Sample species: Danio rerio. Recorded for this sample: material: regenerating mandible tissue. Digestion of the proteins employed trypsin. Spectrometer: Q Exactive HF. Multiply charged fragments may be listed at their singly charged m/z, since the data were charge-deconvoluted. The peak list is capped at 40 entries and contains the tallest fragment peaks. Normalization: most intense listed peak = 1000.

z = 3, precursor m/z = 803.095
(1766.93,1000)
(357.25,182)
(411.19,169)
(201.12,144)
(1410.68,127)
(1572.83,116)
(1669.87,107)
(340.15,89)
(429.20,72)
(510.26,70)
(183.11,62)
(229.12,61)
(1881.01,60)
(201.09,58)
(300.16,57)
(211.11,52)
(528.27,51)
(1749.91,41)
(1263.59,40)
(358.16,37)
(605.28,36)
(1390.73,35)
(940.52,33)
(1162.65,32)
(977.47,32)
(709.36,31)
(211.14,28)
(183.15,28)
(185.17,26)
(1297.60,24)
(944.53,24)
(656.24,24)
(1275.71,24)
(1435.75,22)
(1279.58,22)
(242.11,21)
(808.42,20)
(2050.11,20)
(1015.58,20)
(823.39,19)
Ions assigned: 1766.93: y16+; 357.25: y3+; 411.19: b4-H2O+; 201.12: a2+; 1572.83: y14+; 1669.87: y15+; 340.15: b3-H2O+; 429.20: b4+; 510.26: b5-H2O+; 229.12: b2+; 201.09: int. EA; 300.16: int. VEA; 211.11: b2-H2O+; 528.27: b5+; 1749.91: y16-NH3+; 358.16: b3+; 605.28: int. PPHC[Carbamidomethyl]I; 1162.65: y11+; 211.14: int. IP; 183.15: int. IP-CO; 944.53: y9+; 1435.75: y13+; 2050.11: y19+; 1015.58: y10+
Top hit: EVEAVIPPHC[Carbamidomethyl]IFATNTSALPIK, 0.99
PTMs: carbamidomethylation on C10
Formula: C109H175N27O32S
Calculated mass: 2406.2617 Da
Share of listed intensity explained: 81%
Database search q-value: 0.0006